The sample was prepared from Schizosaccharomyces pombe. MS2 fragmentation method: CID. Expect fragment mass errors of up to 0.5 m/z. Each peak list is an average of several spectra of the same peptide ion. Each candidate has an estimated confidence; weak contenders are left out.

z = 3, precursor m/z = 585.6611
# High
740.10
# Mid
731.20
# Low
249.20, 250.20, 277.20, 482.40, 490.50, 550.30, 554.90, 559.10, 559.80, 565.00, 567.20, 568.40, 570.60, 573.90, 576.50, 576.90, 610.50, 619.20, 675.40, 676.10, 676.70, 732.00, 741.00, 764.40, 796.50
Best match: YIELQEIHENLLLK
Confidence: 90%
Runners-up: nothing close
PTMs: none
Chemical formula: C81H131N19O24
Theoretical neutral mass: 1753.9614 Da
Backbone bonds with an ion: 4 of 13
Taxon: Schizosaccharomyces pombe
Order taken from the database: Y1-I2, L4-Q5, I7-K14
Labelled peaks: [(490.50, "y8^2"), (554.90, "y9^2"), (675.40, "y11^2"), (740.10, "y12^2"), (277.20, "b2"), (731.20, "y12-H2O^2"), (249.20, "a2")]